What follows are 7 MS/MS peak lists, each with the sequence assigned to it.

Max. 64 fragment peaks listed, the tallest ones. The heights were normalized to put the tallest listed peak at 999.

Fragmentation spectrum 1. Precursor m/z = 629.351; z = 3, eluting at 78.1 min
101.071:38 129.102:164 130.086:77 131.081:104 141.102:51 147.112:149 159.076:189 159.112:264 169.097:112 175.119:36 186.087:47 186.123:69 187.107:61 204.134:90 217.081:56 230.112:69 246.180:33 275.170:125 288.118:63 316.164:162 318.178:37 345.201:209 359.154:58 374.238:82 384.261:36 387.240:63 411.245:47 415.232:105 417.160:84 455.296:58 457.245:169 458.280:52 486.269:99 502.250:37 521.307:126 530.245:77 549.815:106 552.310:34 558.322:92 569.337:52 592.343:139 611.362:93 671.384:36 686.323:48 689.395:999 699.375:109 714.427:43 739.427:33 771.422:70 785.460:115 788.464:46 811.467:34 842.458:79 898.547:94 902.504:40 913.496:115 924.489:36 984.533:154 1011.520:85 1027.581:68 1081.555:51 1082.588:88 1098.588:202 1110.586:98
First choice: TGEEIKIAAANVPAFVAGK (confidence 0.99)
Bonds covered: 16 of 18
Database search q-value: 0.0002
Matched peaks:
129.10: y(1)-H2O
130.09: y(1)-NH3
131.08: a(2)
141.10: internal PA-CO
147.11: y(1)
159.08: b(2)
169.10: internal PA
186.09: internal AN
186.12: y(2)-H2O
187.11: y(2)-NH3
204.13: y(2)
275.17: y(3)
288.12: b(3)
316.16: internal PAF
318.18: internal AFV
345.20: y(7)^2
374.24: y(4)
384.26: internal KIAA
415.23: internal VPAF
417.16: b(4)
486.27: internal PAFVA
502.25: a(5)
521.31: y(5)
530.25: b(5)
592.34: y(6)
689.40: y(7)
771.42: b(7)
788.46: y(8)
842.46: b(8)
902.50: y(9)
913.50: b(9)
984.53: b(10)
1081.56: b(11)-NH3

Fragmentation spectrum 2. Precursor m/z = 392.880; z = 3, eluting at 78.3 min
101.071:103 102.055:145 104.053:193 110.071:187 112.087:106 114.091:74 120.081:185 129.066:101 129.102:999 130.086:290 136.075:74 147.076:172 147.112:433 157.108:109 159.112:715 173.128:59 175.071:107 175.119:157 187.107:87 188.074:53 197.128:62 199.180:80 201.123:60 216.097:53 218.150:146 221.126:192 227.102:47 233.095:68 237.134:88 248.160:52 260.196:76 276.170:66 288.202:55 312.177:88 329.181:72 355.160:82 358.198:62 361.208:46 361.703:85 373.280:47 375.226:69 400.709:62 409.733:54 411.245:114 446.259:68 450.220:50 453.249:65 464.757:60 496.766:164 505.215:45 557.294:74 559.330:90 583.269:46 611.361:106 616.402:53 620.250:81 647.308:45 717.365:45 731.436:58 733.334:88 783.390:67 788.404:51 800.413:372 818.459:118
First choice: TFKPEQVEAK (confidence 0.99)
Bonds covered: 5 of 9
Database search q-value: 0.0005
Matched peaks:
101.07: imm Q
102.06: imm E
120.08: imm F
129.10: y(1)-H2O
130.09: y(1)-NH3
147.11: y(1)
201.12: y(2)-NH3
218.15: y(2)
221.13: a(2)
329.18: y(3)-H2O
355.16: internal PEQ
400.71: y(7)^2
446.26: y(4)
464.76: y(8)^2
557.29: y(5)-NH3
583.27: internal PEQVE
783.39: y(7)-NH3
800.41: y(7)

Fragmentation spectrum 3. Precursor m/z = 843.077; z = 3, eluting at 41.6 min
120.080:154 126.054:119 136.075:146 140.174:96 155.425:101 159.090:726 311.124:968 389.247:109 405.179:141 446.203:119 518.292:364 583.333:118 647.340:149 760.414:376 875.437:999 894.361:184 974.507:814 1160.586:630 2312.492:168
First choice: TGM[Oxidation]VM[Oxidation]VGGEITTSAWVDIEEITR (confidence 0.90)
Bonds covered: 8 of 22
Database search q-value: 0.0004
Matched peaks:
159.09: imm W
389.25: y(3)
405.18: b(4)
518.29: y(4)
760.41: y(6)
875.44: y(7)
894.36: b(9)
974.51: y(8)
1160.59: y(9)

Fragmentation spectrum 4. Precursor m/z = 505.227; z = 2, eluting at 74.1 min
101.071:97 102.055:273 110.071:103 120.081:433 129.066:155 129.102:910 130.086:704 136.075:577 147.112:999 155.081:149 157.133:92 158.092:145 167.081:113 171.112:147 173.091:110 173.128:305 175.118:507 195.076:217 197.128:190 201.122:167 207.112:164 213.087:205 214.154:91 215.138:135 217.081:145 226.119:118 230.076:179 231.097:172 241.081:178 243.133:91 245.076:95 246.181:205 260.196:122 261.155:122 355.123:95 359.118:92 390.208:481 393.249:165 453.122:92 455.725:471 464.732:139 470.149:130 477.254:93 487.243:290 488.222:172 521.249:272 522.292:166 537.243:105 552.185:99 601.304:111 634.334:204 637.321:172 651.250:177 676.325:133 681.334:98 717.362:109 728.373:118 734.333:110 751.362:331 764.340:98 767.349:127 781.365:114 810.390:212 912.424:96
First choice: EENDEFVK (confidence 0.99)
Bonds covered: 6 of 7
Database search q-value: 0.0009
Matched peaks:
102.06: a(1)
120.08: imm F
129.10: y(1)-H2O
130.09: y(1)-NH3
147.11: y(1)
231.10: a(2)
241.08: b(2)-H2O
246.18: y(2)
355.12: b(3)-H2O
359.12: internal END
393.25: y(3)
470.15: b(4)-H2O
522.29: y(4)
637.32: y(5)
734.33: y(6)-NH3
751.36: y(6)

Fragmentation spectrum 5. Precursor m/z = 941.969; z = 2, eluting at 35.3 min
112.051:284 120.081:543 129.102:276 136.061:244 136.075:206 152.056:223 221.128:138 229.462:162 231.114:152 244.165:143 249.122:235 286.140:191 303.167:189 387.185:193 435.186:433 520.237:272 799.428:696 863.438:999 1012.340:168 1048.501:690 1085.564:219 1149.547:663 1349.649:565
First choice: FTGEVSLTGQPFVM[Oxidation]EPK (confidence 0.90)
Bonds covered: 7 of 16
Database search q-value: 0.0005
Matched peaks:
120.08: imm F
129.10: y(1)-H2O
221.13: a(2)
231.11: b(2)-H2O
244.17: y(2)
249.12: b(2)
286.14: internal GEV
387.19: internal TGEV
435.19: b(4)
520.24: y(4)
799.43: y(7)-CH4SO
863.44: y(7)
1048.50: y(9)
1085.56: y(10)-CH4SO
1149.55: y(10)

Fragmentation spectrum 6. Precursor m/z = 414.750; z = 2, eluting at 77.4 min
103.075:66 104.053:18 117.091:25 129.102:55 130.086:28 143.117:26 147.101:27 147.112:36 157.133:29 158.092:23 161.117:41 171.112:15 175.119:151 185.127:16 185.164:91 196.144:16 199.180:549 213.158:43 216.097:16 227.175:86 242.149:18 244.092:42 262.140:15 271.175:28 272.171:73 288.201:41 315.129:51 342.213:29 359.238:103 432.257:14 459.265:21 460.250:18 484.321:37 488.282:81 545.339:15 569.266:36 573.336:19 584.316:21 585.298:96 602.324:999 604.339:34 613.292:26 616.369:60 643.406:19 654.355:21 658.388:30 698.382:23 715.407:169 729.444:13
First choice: LINEALR (confidence 0.99)
Bonds covered: 6 of 6
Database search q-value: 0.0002
Matched peaks:
157.13: internal AL-CO
158.09: y(1)-NH3
175.12: y(1)
185.13: internal AL
199.18: a(2)
216.10: internal NE-CO
227.18: b(2)
244.09: internal NE
271.18: y(2)-NH3
288.20: y(2)
315.13: internal NEA
342.21: y(3)-NH3
359.24: y(3)
488.28: y(4)
584.32: y(5)-H2O
585.30: y(5)-NH3
602.32: y(5)
698.38: y(6)-NH3
715.41: y(6)

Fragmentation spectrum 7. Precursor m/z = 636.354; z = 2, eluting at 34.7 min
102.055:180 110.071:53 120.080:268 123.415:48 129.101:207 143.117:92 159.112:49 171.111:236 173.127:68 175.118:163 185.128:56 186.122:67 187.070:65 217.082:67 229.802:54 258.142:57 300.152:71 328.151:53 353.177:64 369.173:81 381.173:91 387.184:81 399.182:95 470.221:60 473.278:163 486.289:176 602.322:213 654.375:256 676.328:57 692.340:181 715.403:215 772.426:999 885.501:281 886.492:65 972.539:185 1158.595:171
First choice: LGESLGLENLAR (confidence 0.99)
Bonds covered: 9 of 11
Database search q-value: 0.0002
Matched peaks:
102.06: imm E
143.12: a(2)
171.11: b(2)
175.12: y(1)
185.13: internal LA
187.07: internal GE
258.14: internal SLG
300.15: b(3)
369.17: b(4)-H2O
387.18: b(4)
473.28: y(4)
602.32: y(5)
715.40: y(6)
772.43: y(7)
885.50: y(8)
972.54: y(9)
1158.60: y(11)

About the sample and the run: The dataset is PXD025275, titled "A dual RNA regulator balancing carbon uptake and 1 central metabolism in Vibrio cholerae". Sample species: Vibrio cholerae O1 biovar El Tor str. N16961. Conditions of this sample: material: cell lysate immunoprecipitate; genotype: wild type with SPA-tagged vcdP over-expression plasmid; treatment: anti-FLAG pull-down; medium: LB; time: mid-log phase. The peptides result from digestion with trypsin. Tandem mass spectra were obtained on Q Exactive Plus by means of HCD fragmentation.